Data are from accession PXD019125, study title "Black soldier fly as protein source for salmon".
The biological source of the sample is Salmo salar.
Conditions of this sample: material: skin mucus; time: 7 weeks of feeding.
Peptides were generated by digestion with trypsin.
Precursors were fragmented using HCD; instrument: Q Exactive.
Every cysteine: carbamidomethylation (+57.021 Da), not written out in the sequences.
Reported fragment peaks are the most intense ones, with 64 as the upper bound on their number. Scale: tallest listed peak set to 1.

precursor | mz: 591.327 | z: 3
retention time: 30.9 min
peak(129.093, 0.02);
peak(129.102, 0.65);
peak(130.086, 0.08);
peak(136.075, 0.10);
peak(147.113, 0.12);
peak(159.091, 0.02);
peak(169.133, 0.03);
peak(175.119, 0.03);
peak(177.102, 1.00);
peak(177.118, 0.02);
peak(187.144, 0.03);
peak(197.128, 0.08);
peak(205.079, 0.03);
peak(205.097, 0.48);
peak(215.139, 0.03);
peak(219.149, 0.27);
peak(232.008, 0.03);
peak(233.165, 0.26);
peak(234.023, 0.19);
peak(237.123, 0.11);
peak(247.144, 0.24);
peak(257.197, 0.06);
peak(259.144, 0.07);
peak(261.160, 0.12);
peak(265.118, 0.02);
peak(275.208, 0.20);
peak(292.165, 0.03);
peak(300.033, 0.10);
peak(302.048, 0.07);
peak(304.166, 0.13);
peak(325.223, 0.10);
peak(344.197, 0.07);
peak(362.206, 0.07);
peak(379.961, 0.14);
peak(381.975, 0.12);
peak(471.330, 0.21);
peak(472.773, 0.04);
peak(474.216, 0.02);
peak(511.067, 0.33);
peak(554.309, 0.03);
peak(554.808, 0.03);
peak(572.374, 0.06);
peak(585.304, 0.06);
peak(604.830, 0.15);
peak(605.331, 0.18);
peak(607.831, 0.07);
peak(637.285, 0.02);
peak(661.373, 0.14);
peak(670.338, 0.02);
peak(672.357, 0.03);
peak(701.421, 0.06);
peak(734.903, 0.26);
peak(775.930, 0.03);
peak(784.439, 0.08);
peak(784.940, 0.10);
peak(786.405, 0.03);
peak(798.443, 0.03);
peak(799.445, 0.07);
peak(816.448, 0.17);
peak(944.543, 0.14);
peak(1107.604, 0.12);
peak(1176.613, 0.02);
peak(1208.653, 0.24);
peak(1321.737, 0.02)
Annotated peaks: y1+ = 147.113, y2+ = 275.208, y4+ = 471.330, y5+ = 572.374, y6+ = 701.421, y7+ = 816.448, y8+ = 944.543, y8++ = 472.773, y9+ = 1107.604, y9++ = 554.309, y10+ = 1208.653, y10++ = 604.830, y11+ = 1321.737, y11++ = 661.373, y12++ = 734.903, y13++ = 784.439, b2+ = 205.097, b3+ = 304.166, y1-H2O+ = 129.102, y1-NH3+ = 130.086, y2-H2O+ = 257.197, y7-H2O+ = 798.443, y13-NH3++ = 775.930, a2+ = 177.102, internal PV-CO = 169.133, internal IT-CO = 187.144, internal PV = 197.128, internal IT = 215.139, internal FV-CO = 219.149, internal FI-CO = 233.165, internal TY-CO = 237.123, internal FV = 247.144, internal FI = 261.160, internal TY = 265.118, internal YK = 292.165, internal PVK = 325.223, internal FIT-H2O = 344.197, internal FIT = 362.206, immonium Y = 136.075, y9++ isotope = 554.808, y10++ isotope = 605.331, y13++ isotope = 784.940
Peptide matches:
1) GFVFITYKDETPVKK [0.99]
Modifications: none; Chemical formula: C85H130N18O23; Calculated mass: 1770.9556 Da; Bond coverage: 12 of 14; Precursor neutral mass: 1770.959 Da